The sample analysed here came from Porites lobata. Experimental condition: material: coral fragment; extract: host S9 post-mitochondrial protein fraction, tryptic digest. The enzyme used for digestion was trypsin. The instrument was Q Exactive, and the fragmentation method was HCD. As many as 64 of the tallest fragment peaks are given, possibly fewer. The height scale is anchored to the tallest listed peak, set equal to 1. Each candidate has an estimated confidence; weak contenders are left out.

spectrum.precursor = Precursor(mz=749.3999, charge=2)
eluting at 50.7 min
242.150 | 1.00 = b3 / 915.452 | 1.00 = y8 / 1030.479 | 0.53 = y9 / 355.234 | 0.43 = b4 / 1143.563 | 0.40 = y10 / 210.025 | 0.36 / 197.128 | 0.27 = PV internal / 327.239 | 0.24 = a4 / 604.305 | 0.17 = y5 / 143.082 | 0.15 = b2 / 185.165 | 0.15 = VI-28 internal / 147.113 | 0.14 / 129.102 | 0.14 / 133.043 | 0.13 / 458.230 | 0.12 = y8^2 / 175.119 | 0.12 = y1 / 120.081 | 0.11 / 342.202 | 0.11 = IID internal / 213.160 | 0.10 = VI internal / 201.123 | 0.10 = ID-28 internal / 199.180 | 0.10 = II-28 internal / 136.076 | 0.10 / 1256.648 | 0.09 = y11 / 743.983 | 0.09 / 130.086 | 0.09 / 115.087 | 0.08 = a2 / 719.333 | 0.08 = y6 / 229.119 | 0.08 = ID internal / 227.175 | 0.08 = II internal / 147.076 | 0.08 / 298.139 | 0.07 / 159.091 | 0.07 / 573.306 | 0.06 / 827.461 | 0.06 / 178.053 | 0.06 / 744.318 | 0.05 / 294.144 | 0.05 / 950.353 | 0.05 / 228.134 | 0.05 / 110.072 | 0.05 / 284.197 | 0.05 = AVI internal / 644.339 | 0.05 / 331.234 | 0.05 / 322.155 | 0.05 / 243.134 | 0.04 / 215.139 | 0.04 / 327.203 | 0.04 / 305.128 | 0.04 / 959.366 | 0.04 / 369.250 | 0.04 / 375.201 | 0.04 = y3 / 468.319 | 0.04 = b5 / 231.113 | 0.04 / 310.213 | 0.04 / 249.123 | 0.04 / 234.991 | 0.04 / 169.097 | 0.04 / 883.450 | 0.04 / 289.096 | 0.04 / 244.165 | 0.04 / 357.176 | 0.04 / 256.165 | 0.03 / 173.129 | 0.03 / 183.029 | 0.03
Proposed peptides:
- AAVIIDPVDTQAER | near certain, 99%
Chemical formula: C64H108N18O23
Calculated monoisotopic mass: 1496.7835 Da
Explained intensity: 68%
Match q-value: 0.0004
Measured neutral mass: 1496.785 Da
Stretches of unproven order: P7-V8, T10-Q11, A12-E13